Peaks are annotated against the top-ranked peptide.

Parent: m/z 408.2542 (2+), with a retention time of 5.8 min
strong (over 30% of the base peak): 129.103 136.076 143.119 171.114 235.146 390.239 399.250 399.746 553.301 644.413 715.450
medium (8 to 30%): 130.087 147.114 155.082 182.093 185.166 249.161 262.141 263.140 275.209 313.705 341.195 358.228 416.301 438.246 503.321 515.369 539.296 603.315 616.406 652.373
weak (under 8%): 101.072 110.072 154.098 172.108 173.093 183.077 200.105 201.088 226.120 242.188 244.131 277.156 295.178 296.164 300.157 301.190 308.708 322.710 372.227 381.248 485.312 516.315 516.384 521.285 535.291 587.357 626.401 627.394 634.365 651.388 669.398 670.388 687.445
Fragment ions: y1+ = 147.114, y2+ = 262.141, y3+ = 390.239, y4+ = 503.321, y5+ = 616.406, y5++ = 308.708, y6+ = 687.445, b2+ = 200.105, b6+ = 669.398, y1-H2O+ = 129.103, y1-NH3+ = 130.087, y2-H2O+ = 244.131, y3-H2O+ = 372.227, y4-H2O+ = 485.312, b2-H2O+ = 182.093, b2-NH3+ = 183.077, b3-H2O+ = 295.178, b3-NH3+ = 296.164, b6-H2O+ = 651.388, b6-NH3+ = 652.373, a1+ = 101.072, a2+ = 172.108, precursor-H2O++ = 399.250, precursor-NH3++ = 399.746
Plausible peptides:
- QALIKDK (99%)
Mods: none | Calculated monoisotopic mass: 814.4913 Da | Matched intensity: 35% | Backbone bonds with an ion: 6 of 6 | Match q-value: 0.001 | Organism: Acididesulfobacillus acetoxydans | Neutral mass: 814.494 Da | Order taken from the database: none

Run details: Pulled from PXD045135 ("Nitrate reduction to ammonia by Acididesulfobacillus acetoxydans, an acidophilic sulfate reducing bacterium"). The sample under study is from Acididesulfobacillus acetoxydans. Proteins were digested with trypsin. These are HCD spectra acquired on Orbitrap Exploris 480.